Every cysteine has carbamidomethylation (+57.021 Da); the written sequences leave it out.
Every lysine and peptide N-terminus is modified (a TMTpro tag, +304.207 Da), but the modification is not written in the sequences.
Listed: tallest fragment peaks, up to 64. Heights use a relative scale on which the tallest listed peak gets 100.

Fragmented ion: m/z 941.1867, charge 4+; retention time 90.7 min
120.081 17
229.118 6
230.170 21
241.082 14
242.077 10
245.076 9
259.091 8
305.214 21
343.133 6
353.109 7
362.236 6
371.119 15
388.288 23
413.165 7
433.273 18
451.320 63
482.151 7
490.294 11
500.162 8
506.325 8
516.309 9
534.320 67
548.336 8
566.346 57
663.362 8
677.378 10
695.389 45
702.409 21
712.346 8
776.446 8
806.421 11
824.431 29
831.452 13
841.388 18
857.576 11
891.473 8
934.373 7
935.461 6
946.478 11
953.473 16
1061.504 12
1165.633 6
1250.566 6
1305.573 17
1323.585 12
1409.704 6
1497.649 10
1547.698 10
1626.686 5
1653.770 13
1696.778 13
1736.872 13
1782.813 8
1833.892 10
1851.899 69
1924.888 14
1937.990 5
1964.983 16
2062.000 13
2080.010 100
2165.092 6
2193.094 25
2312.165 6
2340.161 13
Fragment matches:
451.320 → y1 +K
566.346 → y2 +D
695.389 → y3 +E
824.431 → y4 +E
953.473 → y5 +E
362.236 → b1 +G
433.273 → b2 +A
534.320 → b3 +T
702.409 → b5 +PA
831.452 → b6 +E
946.478 → b7 +D
1061.504 → b8 +D
1305.573 → b10 +ED
548.336 → y2-H2O
677.378 → y3-H2O
806.421 → y4-H2O
935.461 → y5-H2O
1323.585 → y9-H3PO4
516.309 → b3-H2O
506.325 → a3
229.118 → int. DI
241.082 → int. EE-H2O
245.076 → int. ED
259.091 → int. EE
413.165 → int. PAED
663.362 → int. DKD
776.446 → int. DKDI
120.081 → imm F
305.214 → whole tag
Sequence: GATPAEDDEDKDIDLFGS(ph)DEEEEDK
P(correct): 99%
PTMs: phosphorylation on S18 | Calculated mass: 3760.7186 Da | Cleavages seen: 13 of 24 | Protein: Elongation factor 1-delta (Eef1d, P57776) | Protein positions: 145-169 | Organism: Mus musculus | Measured neutral mass: 3760.718 Da

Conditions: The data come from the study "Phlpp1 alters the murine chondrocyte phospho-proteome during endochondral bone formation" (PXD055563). In terms of species, the sample is from Mus musculus. Sample conditions: material: chondrocytes; extract: phosphopeptide enriched (Fe-NTA); fraction: 07. Peptides were generated by digestion with trypsin. Note that the instrument was Orbitrap Fusion Lumos.